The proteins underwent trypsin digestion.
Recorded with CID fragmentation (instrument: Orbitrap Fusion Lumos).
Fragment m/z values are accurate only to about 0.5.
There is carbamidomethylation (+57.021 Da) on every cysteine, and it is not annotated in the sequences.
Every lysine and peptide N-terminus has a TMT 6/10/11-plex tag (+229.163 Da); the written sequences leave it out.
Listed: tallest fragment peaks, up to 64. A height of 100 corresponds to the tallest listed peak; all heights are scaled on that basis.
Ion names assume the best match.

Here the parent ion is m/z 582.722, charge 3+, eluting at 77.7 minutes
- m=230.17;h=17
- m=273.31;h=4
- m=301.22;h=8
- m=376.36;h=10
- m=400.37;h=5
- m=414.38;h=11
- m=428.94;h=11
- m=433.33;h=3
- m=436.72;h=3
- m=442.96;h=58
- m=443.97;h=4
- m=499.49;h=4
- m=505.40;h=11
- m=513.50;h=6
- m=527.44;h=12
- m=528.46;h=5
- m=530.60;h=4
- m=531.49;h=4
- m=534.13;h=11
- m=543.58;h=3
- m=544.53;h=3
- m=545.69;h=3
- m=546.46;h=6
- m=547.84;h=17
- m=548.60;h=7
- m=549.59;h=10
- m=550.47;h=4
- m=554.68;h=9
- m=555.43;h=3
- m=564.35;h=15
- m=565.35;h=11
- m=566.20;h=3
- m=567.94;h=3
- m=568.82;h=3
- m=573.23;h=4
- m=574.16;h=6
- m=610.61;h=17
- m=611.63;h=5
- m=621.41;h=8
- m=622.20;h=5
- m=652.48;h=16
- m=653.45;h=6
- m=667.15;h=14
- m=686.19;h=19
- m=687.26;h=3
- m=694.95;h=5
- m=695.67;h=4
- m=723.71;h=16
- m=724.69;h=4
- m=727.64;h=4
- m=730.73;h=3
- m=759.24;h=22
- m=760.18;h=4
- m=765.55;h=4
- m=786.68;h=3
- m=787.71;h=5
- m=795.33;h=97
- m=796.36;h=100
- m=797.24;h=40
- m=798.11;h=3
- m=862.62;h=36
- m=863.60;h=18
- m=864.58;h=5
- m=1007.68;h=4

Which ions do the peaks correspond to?
y1 +K: 376.36
y2 +E: 505.40
y3 +F: 652.48
y4 +L: 765.55
y5 +P: 862.62
y6++ +K: 610.61
y7++ +I: 667.15
y8++ +L: 723.71
b1 +A: 301.22
b2 +L: 414.38
b3 +I: 527.44
b4++ +K: 442.96
b6++ +PL: 547.84
b8++ +FE: 686.19
a1: 273.31
a3: 499.49
b3 iso1: 528.46
y3 iso1: 653.45
y5 iso1: 863.60

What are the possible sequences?
ALIKPLFEK
Est. probability: 99%

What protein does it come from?
Methylase involved in ubiquinone/menaquinone biosynthesis-like (Synpcc7942_0046, Q31S91), residues 387 to 395.

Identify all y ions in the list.
y1, y2, y3, y4, y5, y6, y7 and y8.

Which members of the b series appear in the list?
b1, b2, b3, b4, b6 and b8.

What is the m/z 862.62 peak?
The annotation at m/z 862.62 is y5, which stands for the last 5 residues (PLFEK), charge 1+.